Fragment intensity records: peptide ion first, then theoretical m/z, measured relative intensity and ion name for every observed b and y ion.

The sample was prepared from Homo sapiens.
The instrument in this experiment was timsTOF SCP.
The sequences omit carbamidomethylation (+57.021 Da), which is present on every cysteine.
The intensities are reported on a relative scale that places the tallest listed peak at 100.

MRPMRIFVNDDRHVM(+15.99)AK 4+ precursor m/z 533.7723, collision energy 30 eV
<peaks>
218.150 <55> <y2+>
288.149 <24> <b2+>
436.724 <55> <y7++>
494.237 <35> <y8++>
516.242 <32> <b4+>
601.313 <36> <y5+>
630.821 <100> <b10++>
785.427 <21> <b6+>
</peaks>

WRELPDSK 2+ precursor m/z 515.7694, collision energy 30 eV
<peaks>
234.145 <35> <y2+>
343.188 <44> <b2+>
349.172 <71> <y3+>
446.225 <32> <y4+>
472.230 <35> <b3+>
559.309 <21> <y5+>
585.314 <70> <b4+>
682.367 <15> <b5+>
688.351 <21> <y6+>
797.394 <100> <b6+>
844.452 <39> <y7+>
884.426 <70> <b7+>
</peaks>

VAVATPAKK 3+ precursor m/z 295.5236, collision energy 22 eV
<peaks>
270.181 <52> <b3+>
275.208 <68> <y2+>
346.245 <100> <y3+>
442.266 <55> <b5+>
443.298 <76> <y4+>
544.345 <52> <y5+>
615.382 <54> <y6+>
</peaks>

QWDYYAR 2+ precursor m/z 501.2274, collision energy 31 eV
<peaks>
246.156 <19> <y2+>
409.219 <96> <y3+>
430.172 <12> <b3+>
572.283 <100> <y4+>
593.235 <12> <b4+>
687.310 <68> <y5+>
873.389 <15> <y6+>
</peaks>